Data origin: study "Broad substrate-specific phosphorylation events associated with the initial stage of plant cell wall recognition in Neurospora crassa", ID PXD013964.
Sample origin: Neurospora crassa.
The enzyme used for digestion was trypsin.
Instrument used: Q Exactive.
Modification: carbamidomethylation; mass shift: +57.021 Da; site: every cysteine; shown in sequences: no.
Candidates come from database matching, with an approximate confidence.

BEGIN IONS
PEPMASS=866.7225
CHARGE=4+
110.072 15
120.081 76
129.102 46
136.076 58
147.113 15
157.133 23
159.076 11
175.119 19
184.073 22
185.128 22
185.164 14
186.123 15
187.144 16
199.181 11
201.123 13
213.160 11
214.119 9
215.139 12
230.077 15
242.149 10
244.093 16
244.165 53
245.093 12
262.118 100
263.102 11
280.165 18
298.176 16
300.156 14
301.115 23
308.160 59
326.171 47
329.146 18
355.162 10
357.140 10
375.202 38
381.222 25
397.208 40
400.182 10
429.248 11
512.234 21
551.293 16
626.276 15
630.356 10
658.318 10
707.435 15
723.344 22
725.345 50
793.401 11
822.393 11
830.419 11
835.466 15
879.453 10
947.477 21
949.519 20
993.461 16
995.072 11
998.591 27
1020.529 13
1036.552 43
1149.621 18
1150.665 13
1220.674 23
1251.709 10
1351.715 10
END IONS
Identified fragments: 147.11: y1 +K | 998.59: y9 | 995.07: y20++ | 262.12: b2 +FN | 375.20: b3 +L | 1020.53: b21++ | 129.10: y1-H2O | 245.09: b2-NH3 | 242.15: int(LAG) | 244.09: int(GAN[Deamidated]) | 300.16: int(AN[Deamidated]L) | 110.07: Imm-H | 120.08: Imm-F
Rank 1: FNLLSASEVSGTGLVHAGAN[Deamidated]LLAGGKPIQVAETLK
Confidence in the match: 35%
Alternatives: FNLLSASEVSGTGLVHAGANLLAGGKPIQVAETLK with an M+1 precursor (confidence 5%)